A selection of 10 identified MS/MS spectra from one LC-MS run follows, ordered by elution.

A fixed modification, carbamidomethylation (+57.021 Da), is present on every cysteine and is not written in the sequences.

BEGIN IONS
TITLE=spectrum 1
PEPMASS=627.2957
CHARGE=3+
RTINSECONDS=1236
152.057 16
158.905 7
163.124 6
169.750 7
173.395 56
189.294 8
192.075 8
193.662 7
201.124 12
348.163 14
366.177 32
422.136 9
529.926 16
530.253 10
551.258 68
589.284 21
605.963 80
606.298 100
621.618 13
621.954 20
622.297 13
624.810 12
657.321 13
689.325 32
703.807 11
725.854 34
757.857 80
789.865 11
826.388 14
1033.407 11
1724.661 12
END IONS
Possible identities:
1. DIHHEDREQM[+15.9949]VVAER: 90%
Interpreted peaks: 624.810 = y(10) 2+, 689.325 = y(11) 2+, 757.857 = y(12) 2+, 826.388 = y(13) 2+, 551.258 = y(13) 3+, 366.177 = b(3), 703.807 = b(11) 2+, 725.854 = y(12)-CH4SO 2+, 348.163 = b(3)-H2O, 201.124 = a(2), 605.963 = parent-CH4SO 3+, 621.618 = parent-NH3 3+, 606.298 = parent-CH4SO 3+ iso1, 621.954 = parent-NH3 3+ iso1

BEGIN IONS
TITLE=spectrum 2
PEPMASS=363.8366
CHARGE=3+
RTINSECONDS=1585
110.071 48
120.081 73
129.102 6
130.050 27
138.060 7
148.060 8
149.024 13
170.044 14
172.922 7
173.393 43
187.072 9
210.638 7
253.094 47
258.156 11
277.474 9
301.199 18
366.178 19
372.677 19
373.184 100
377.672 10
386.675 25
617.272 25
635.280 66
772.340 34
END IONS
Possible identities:
1. RTDFDHIGE: 99%
Interpreted peaks: 148.060 = y(1), 258.156 = b(2), 373.184 = b(3), 635.280 = b(5), 772.340 = b(6), 386.675 = b(6) 2+, 130.050 = y(1)-H2O, 187.072 = y(2)-H2O, 617.272 = b(5)-H2O, 377.672 = b(6)-H2O 2+, 253.094 = int. DH, 366.178 = int. DHI, 110.071 = immonium H, 120.081 = immonium F

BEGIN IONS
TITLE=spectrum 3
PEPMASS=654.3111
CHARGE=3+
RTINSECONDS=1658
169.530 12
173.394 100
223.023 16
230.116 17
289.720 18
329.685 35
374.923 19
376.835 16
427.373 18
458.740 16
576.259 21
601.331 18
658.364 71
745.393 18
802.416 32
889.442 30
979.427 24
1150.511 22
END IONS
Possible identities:
1. QTLAGVDEEESGSPPVM[+15.9949]AK: 90%
Interpreted peaks: 658.364 = y(6), 329.685 = y(6) 2+, 745.393 = y(7), 802.416 = y(8), 889.442 = y(9), 230.116 = b(2)

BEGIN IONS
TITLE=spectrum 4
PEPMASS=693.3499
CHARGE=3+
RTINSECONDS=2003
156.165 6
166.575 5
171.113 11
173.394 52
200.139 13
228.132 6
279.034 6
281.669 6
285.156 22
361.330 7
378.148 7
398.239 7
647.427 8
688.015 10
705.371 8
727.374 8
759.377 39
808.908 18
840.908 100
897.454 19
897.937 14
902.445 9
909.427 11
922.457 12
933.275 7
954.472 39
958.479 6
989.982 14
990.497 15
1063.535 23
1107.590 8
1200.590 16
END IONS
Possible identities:
1. VANLYGM[+15.9949]IHSNASDTLTVR: 90%
Interpreted peaks: 1063.535 = y(10), 1200.590 = y(11), 759.377 = y(14) 2+, 840.908 = y(15) 2+, 897.454 = y(16) 2+, 954.472 = y(17) 2+, 989.982 = y(18) 2+, 171.113 = b(2), 285.156 = b(3), 398.239 = b(4), 958.479 = y(9)-H2O, 727.374 = y(14)-CH4SO 2+, 808.908 = y(15)-CH4SO 2+

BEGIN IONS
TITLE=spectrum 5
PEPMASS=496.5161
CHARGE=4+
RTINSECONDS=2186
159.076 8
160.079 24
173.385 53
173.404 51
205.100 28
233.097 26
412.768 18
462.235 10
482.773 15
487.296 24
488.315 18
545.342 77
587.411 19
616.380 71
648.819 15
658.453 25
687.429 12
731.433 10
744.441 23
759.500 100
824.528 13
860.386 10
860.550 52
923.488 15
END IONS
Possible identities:
1. SANLVAHMVSTQGAAGSIIR: 90%
Interpreted peaks: 488.315 = y(4), 545.342 = y(5), 616.380 = y(6), 744.441 = y(8), 159.076 = b(2), 923.488 = b(9), 462.235 = b(9) 2+, 648.819 = b(13) 2+
Probably co-isolated: MTTALLTLK (2+, m/z 496.30): 233.097 = b(2), 587.411 = y(5), 658.453 = y(6), 759.500 = y(7), 860.550 = y(8)

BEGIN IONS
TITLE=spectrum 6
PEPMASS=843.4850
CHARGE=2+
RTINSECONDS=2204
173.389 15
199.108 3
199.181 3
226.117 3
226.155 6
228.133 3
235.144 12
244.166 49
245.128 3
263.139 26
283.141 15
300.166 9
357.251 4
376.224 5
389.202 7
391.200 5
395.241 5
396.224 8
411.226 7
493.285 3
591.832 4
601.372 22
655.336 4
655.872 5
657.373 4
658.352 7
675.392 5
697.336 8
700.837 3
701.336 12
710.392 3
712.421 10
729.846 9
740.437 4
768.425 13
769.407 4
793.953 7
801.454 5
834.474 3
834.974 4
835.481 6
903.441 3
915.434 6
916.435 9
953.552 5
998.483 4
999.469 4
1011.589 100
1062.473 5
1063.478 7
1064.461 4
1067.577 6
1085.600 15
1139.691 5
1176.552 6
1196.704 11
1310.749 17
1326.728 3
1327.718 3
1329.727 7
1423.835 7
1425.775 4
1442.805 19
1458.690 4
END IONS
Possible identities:
1. VYINGKPIAEPFLPK: 99%
Interpreted peaks: 244.166 = y(2), 357.251 = y(3), 601.372 = y(5), 801.454 = y(7), 1011.589 = y(9), 1139.691 = y(10), 1196.704 = y(11), 1310.749 = y(12), 655.872 = y(12) 2+, 1423.835 = y(13), 712.421 = y(13) 2+, 793.953 = y(14) 2+, 263.139 = b(2), 376.224 = b(3), 675.392 = b(6), 1085.600 = b(10), 591.832 = b(11) 2+, 1329.727 = b(12), 1442.805 = b(13), 226.155 = y(2)-H2O, 245.128 = b(2)-H2O, 657.373 = b(6)-H2O, 658.352 = b(6)-NH3, 1425.775 = b(13)-NH3, 235.144 = a(2), 834.474 = parent-H2O 2+, 834.974 = parent-NH3 2+, 228.133 = int. IN, 300.166 = int. NGK, 391.200 = int. YIN, 411.226 = int. PIAE, 835.481 = parent-NH3 2+ iso1

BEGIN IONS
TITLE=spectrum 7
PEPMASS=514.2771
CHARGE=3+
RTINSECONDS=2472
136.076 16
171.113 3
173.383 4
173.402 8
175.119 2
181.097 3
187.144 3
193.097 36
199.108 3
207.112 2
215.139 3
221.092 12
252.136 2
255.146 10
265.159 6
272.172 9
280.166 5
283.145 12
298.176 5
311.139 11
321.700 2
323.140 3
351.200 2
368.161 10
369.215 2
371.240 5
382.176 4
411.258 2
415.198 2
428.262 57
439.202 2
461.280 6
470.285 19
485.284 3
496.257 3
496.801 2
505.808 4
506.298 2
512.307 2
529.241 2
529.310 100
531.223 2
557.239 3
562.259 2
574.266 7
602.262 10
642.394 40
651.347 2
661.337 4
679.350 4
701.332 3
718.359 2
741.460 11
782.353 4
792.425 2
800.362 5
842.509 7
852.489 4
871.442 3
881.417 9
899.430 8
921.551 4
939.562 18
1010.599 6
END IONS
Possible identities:
1. GYFYAPTVITGVPR: 99%
Interpreted peaks: 175.119 = y(1), 272.172 = y(2), 371.240 = y(3), 428.262 = y(4), 529.310 = y(5), 265.159 = y(5) 2+, 642.394 = y(6), 321.700 = y(6) 2+, 741.460 = y(7), 842.509 = y(8), 939.562 = y(9), 470.285 = y(9) 2+, 1010.599 = y(10), 505.808 = y(10) 2+, 221.092 = b(2), 368.161 = b(3), 531.223 = b(4), 602.262 = b(5), 800.362 = b(7), 899.430 = b(8), 255.146 = y(2)-NH3, 921.551 = y(9)-H2O, 461.280 = y(9)-H2O 2+, 496.801 = y(10)-H2O 2+, 782.353 = b(7)-H2O, 881.417 = b(8)-H2O, 193.097 = a(2), 574.266 = a(5), 871.442 = a(8), 171.113 = int. PT-CO, 181.097 = int. PT-H2O, 187.144 = int. IT-CO, 199.108 = int. PT, 215.139 = int. IT, 280.166 = int. PTV-H2O, 283.145 = int. YF-CO, 298.176 = int. PTV, 311.139 = int. YF, 369.215 = int. APTV, 382.176 = int. FYA, 411.258 = int. PTVI, 512.307 = int. PTVIT, 136.076 = immonium Y

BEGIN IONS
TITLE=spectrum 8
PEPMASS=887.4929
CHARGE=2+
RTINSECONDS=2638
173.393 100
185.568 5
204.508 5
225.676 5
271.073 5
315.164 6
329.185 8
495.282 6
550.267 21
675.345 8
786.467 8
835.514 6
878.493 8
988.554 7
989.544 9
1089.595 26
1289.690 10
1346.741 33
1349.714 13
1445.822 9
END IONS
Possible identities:
1. LSGAVGSLTAMDLGAVAIK: 90%
Interpreted peaks: 786.467 = y(8), 988.554 = y(10), 1089.595 = y(11), 1289.690 = y(13), 1346.741 = y(14), 1445.822 = y(15), 329.185 = b(4), 878.493 = parent-H2O 2+

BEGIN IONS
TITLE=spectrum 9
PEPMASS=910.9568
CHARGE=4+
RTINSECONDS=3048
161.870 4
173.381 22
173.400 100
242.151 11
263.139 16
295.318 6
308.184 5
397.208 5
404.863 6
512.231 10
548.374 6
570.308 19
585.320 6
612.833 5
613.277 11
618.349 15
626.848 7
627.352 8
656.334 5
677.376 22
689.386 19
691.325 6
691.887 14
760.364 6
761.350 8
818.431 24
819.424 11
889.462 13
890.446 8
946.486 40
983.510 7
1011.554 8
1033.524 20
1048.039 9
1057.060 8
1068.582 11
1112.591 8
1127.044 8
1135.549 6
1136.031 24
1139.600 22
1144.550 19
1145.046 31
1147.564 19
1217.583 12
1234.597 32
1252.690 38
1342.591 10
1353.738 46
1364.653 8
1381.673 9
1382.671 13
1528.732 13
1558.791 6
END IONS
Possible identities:
1. LQELADRLEAITPEGIDTFFFSNSGAEATEAAVK: 90%
Interpreted peaks: 618.349 = y(6), 689.386 = y(7), 818.431 = y(8), 889.462 = y(9), 946.486 = y(10), 1033.524 = y(11), 1147.564 = y(12), 1234.597 = y(13), 1381.673 = y(14), 691.325 = y(14) 2+, 1528.732 = y(15), 1144.550 = y(22) 2+, 242.151 = b(2), 1068.582 = b(9), 1139.600 = b(10), 570.308 = b(10) 2+, 1252.690 = b(11), 626.848 = b(11) 2+, 1353.738 = b(12), 677.376 = b(12) 2+, 983.510 = b(18) 2+, 1057.060 = b(19) 2+, 1217.583 = y(13)-NH3, 1364.653 = y(14)-NH3, 1135.549 = y(22)-H2O 2+, 1136.031 = y(22)-NH3 2+, 1048.039 = b(19)-H2O 2+, 397.208 = int. PEGI, 627.352 = b(11) 2+ iso1, 1145.046 = y(22) 2+ iso1, 1382.671 = y(14) iso1

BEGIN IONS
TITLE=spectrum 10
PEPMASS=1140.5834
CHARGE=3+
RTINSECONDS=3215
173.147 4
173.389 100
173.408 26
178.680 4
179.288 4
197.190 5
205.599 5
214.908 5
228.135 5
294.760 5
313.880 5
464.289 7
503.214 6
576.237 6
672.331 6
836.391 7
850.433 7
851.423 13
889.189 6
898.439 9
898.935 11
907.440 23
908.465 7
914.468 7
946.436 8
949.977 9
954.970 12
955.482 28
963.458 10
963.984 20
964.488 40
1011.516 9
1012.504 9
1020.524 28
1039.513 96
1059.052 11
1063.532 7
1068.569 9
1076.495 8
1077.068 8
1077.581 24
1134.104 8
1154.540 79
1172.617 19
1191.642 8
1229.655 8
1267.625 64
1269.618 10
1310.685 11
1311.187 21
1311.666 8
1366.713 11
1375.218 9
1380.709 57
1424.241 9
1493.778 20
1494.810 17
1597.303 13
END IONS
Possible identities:
1. LNTDEVQYIVQHSGTQLLLIDPEYADIFGK: 90%
Interpreted peaks: 464.289 = y(4), 1039.513 = y(9), 1154.540 = y(10), 1267.625 = y(11), 1380.709 = y(12), 1059.052 = y(19) 2+, 1172.617 = y(21) 2+, 1310.685 = y(23) 2+, 228.135 = b(2), 907.440 = b(16) 2+, 963.984 = b(17) 2+, 1020.524 = b(18) 2+, 1077.068 = b(19) 2+, 898.439 = b(16)-H2O 2+, 898.935 = b(16)-NH3 2+, 954.970 = b(17)-H2O 2+, 1011.516 = b(18)-H2O 2+, 964.488 = b(17) 2+ iso1, 1311.187 = y(23) 2+ iso1

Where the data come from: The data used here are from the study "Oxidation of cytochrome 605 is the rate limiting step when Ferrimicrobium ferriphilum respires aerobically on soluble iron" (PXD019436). This one is from Ferrimicrobium acidiphilum DSM 19497. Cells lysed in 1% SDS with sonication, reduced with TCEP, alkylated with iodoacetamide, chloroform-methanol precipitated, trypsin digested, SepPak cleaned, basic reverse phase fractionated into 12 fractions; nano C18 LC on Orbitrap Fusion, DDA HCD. Conditions of this sample: run type: fraction series; strain: DSM 19497; material: cells; fraction: basic reverse phase fraction 02. Digestion enzyme: trypsin. MS/MS on Orbitrap Fusion, fragmentation by HCD.